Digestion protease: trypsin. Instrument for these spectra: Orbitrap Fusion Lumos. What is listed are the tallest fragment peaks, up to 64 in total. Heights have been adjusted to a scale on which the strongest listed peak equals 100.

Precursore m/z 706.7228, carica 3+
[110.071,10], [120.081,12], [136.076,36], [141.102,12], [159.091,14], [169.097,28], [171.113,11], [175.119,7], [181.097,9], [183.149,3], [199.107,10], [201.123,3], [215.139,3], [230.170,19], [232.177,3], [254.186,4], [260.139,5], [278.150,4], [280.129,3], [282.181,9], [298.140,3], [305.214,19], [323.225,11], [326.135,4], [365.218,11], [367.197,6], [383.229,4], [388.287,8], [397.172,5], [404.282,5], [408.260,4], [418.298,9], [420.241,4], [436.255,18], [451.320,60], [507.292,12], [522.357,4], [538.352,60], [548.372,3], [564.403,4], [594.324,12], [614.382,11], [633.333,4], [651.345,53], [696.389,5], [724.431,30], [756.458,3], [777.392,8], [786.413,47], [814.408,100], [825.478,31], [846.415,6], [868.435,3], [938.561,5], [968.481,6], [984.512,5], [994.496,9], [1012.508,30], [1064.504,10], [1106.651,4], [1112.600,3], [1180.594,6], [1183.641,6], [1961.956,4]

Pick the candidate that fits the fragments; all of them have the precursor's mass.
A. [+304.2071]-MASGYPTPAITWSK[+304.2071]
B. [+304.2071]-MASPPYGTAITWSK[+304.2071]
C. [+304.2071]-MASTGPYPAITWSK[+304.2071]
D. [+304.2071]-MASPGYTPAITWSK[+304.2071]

[+304.2071]-MASGYPTPAITWSK[+304.2071], labeled A.

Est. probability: 0.99
Ions assigned: b5 (814.408), y2 (538.352), y1 (451.320), b4 (651.345), a5 (786.413), imm. Y (136.076), y4 (825.478), y3 (724.431), b7 (1012.508), int PA (169.097), cleaved tag (305.214), b1 (436.255), imm. W (159.091), b2 (507.292), int PA-28 (141.102), b3 (594.324), int PT-28 (171.113), int PT (199.107), int PAI (282.181), int PT-18 (181.097), b7-18 (994.496), b9 (1180.594), int PTPA (367.197), y5 (938.561), a7 (984.512), b4-18 (633.333), int TPAI (383.229), a1 (408.260), y7 (1106.651), int IT (215.139)